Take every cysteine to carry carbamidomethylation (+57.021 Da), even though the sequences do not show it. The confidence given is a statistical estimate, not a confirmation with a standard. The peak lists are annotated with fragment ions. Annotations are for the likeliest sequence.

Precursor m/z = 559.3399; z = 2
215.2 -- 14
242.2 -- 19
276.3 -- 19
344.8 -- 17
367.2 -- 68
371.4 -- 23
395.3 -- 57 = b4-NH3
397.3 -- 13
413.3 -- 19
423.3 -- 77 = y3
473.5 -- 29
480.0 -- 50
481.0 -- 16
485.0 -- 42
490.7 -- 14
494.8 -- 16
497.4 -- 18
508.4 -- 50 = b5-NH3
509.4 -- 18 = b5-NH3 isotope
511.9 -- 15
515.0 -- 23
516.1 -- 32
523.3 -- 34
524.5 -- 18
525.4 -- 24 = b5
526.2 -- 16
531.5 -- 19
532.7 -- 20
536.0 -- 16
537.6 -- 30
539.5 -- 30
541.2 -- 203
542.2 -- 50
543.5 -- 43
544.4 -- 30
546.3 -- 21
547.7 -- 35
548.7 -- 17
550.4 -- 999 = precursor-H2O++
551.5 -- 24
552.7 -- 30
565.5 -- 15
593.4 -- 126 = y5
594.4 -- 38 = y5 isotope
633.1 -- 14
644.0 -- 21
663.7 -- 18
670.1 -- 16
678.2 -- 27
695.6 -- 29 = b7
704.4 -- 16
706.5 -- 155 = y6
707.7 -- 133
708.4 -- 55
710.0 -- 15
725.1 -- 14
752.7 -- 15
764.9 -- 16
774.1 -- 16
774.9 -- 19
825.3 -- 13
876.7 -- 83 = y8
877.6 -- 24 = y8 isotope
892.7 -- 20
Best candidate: QIGILGLFTR
Estimated confidence: confident, 99%
Mass error: -0.3 ppm
Matched intensity: 52%
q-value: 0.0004
Order not shown by the fragments: Q1-I2, G3-I4, G6-L7, F8-R10

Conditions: The specimen is from Ceratopteris richardii. Proteolysis: trypsin. MS instrument: Orbitrap Fusion. MS2 resolution: low (0.5 m/z tolerance).